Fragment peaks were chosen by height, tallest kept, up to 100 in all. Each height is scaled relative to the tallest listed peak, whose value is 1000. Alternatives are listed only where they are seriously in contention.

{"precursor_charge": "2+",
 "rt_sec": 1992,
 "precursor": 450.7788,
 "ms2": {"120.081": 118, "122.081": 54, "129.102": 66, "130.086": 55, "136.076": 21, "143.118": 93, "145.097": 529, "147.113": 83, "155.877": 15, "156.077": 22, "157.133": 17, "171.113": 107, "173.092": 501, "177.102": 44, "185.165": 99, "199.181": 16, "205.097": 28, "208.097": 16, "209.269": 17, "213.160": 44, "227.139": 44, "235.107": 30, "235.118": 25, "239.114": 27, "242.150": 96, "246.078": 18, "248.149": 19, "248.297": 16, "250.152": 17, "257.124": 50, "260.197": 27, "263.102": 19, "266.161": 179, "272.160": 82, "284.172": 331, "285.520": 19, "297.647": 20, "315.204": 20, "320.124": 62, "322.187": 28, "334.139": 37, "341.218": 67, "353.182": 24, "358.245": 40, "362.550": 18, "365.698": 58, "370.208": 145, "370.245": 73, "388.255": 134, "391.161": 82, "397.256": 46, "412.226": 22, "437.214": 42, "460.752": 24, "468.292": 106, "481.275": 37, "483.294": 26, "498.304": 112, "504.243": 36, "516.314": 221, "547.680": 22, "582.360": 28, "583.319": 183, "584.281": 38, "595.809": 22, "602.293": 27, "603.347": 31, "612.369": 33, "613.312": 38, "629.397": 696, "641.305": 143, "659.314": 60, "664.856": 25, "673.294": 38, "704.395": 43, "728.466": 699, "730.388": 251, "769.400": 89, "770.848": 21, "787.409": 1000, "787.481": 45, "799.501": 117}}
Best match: TAVLQQLK
Confidence in the match: 99%
Modified residues: none | Chemical formula: C40H73N11O12 | Calculated mass: 899.5440 Da | Explained intensity: 46% | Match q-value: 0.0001 | Protein's organism: Staphylococcus aureus | Stretches of unproven order: none
What each peak is:
* 129.102 = y1-H2O+
* 130.086 = y1-NH3+
* 145.097 = a2+
* 147.113 = y1+
* 173.092 = b2+
* 260.197 = y2+
* 272.160 = b3+
* 315.204 = y5++
* 341.218 = internal VLQ
* 370.208 = internal LQQ
* 370.245 = y3-H2O+
* 388.255 = y3+
* 483.294 = internal LQQL
* 498.304 = y4-H2O+
* 516.314 = y4+
* 612.369 = y5-NH3+
* 629.397 = y5+
* 728.466 = y6+
* 799.501 = y7+
Probable second peptide in the scan: IGFDAIHK, 2+, precursor 450.75. Ions: b2+ 171.113, y2+ 284.172, y3+ 397.256, y4+ 468.292, b5+ 504.243, y5+ 583.319, y6+ 730.388, y7+ 787.409

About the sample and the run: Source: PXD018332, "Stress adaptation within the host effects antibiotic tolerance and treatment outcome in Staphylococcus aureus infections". Sample: Staphylococcus aureus. Sample details: extract: insoluble protein fraction, trypsin digest. Proteins were cut into peptides with trypsin. Instrument used: Q Exactive.